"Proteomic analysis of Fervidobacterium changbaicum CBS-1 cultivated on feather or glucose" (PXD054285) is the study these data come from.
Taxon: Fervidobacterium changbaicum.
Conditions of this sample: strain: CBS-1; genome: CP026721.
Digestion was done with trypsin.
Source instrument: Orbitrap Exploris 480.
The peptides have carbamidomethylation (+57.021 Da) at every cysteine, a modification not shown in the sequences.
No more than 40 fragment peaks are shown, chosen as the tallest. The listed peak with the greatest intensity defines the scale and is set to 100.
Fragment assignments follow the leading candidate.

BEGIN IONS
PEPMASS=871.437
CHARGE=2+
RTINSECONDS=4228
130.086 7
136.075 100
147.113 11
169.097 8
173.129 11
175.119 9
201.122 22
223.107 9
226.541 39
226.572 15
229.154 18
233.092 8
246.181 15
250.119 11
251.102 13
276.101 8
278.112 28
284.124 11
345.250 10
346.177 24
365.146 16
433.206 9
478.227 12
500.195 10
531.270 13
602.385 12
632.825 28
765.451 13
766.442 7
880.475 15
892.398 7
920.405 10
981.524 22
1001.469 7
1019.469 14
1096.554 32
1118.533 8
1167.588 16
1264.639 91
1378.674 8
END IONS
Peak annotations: y1-NH3 at 130.086, Y immonium at 136.075, y1 at 147.113, internal PA at 169.097, a2 at 173.129, b2 at 201.122, internal SY-CO at 223.107, y2-NH3 at 229.154, internal SY-H2O at 233.092, y2 at 246.181, internal YN-CO at 250.119, internal SY at 251.102, internal YN at 278.112, internal PAD at 284.124, y3 at 345.250, b3-H2O at 346.177, internal SYN at 365.146, b4 at 478.227, internal PADTD at 500.195, y6 at 602.385, y12^2 at 632.825, y7 at 765.451, y8 at 880.475, y9 at 981.524, y10 at 1096.554, y11 at 1167.588, y12 at 1264.639, y13 at 1378.674
Interpretation: ISYNPADTDYSGLVVK
Confidence in the match: high
Other candidates: nothing close
Modifications: none
Molecular formula: C78H120N18O27
Explained intensity: 80%
Backbone bonds with an ion: 12 of 15
Species: Fervidobacterium changbaicum
Neutral mass: 1740.859 Da
Cleavage: one end was not made by the enzyme
Residues whose order the peaks leave open: I1-S2, S11-L13